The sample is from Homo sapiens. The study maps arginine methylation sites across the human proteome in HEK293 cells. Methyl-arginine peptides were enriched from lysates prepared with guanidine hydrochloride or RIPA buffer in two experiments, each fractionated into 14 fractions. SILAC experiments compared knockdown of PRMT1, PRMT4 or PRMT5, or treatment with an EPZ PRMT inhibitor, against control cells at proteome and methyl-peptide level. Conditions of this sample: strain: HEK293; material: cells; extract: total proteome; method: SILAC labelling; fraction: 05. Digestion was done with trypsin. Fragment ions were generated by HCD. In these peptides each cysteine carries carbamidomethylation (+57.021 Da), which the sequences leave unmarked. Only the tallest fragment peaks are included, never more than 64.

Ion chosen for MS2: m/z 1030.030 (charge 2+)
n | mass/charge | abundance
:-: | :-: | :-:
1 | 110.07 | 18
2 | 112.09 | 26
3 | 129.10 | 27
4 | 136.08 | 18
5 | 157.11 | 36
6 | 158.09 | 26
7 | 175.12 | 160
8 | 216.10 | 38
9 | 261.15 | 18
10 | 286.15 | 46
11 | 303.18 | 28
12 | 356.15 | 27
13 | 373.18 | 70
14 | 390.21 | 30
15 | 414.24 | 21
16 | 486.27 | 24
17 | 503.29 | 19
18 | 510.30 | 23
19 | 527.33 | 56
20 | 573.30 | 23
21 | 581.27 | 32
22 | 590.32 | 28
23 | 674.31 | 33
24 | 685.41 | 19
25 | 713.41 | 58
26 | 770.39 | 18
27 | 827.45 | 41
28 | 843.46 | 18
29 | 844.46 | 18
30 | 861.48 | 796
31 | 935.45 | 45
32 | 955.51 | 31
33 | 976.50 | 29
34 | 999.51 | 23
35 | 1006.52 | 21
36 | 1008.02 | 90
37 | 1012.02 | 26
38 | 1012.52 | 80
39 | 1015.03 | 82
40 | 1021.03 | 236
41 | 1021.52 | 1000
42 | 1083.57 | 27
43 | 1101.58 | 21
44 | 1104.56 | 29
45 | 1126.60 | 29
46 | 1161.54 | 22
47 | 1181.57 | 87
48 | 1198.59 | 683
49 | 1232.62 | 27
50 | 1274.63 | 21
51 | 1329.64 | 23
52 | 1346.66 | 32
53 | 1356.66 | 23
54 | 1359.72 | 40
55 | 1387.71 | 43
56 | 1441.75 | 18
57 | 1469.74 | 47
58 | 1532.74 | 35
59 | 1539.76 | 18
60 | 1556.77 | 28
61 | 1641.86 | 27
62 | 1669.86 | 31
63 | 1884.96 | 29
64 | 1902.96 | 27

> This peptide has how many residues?
18 amino acid residues.

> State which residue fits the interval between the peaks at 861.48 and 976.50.
Spacing 115.02 -> aspartate (D), residue mass 115.03.

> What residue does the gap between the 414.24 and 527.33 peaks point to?
The interval measures 113.09 and matches leucine or isoleucine (L/I), residue mass 113.08.

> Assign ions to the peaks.
175.12 is y1 | 303.18 is y2 | 390.21 is y3 | 503.29 is y4 | 590.32 is y5 | 861.48 is y8 | 976.50 is y9 | 1104.56 is y10 | 1232.62 is y11 | 1346.66 is y12 | 1532.74 is y13 | 1902.96 is y17 | 414.24 is b4 | 527.33 is b5 | 713.41 is b6 | 827.45 is b7 | 955.51 is b8 | 1083.57 is b9 | 1198.59 is b10 | 1356.66 is b12 | 1469.74 is b13 | 1556.77 is b14 | 1669.86 is b15 | 1884.96 is b17 | 157.11 is y1-H2O | 158.09 is y1-NH3 | 286.15 is y2-NH3 | 373.18 is y3-NH3 | 486.27 is y4-NH3 | 573.30 is y5-NH3 | 843.46 is y8-H2O | 1329.64 is y12-NH3 | 510.30 is b5-NH3 | 1181.57 is b10-NH3 | 1539.76 is b14-NH3 | 770.39 is b14-NH3^2+ | 685.41 is a6 | 1441.75 is a13 | 1641.86 is a15 | 1021.03 is p-H2O^2+ | 1021.52 is p-NH3^2+ | 216.10 is int(SQ) | 112.09 is imm(R-NH3) | 844.46 is y8-H2O iso1

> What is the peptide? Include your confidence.
RGSLLWNQQDGTLSLSQR
Assignment confidence: 99%
Alternatives: n/a

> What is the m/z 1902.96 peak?
m/z 1902.96 is due to y17, that is, the last 17 residues (GSLLWNQQDGTLSLSQR), charge 1+.

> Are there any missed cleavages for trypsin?
No cut occurred after R1, so the count is 1.